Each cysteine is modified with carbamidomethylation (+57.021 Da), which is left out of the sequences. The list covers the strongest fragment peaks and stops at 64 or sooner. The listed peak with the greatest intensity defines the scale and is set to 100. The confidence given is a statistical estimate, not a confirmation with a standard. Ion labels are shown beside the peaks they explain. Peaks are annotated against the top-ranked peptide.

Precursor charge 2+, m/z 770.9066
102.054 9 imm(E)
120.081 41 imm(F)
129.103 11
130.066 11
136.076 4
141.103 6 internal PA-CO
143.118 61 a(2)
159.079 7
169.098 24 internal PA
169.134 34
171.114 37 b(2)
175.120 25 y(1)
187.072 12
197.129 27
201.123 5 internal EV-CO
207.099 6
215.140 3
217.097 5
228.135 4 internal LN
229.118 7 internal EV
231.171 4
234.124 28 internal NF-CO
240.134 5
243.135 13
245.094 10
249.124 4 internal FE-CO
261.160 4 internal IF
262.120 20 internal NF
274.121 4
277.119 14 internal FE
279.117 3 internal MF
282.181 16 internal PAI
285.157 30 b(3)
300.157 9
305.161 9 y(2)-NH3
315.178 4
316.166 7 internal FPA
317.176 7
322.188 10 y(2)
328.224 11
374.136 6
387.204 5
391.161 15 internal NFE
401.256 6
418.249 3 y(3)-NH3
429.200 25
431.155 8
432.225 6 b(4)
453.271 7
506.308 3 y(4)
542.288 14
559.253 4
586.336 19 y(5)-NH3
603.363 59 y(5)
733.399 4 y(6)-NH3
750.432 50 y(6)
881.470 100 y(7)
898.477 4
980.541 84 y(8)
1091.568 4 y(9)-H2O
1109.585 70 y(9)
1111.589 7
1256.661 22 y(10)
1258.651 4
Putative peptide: GLNFEVMFPAIFR
Conf.: high
PTMs: none
Molecular formula: C74H109N17O17S
Calculated monoisotopic mass: 1539.7908 Da
Precursor error: +5.1 ppm
Share of listed intensity explained: 74%
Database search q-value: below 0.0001
Protein: Lipoprotein (FUT82_14450, A0AAE6M8L7)
Residues: 79-91
Precursor neutral mass: 1539.799 Da
Residues the ladder does not order: G1-L2, A10-I11

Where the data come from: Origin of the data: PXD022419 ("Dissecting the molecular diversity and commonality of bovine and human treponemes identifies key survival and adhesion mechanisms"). Sample details: material: cell pellet. Proteolysis: trypsin. Source instrument: Q Exactive.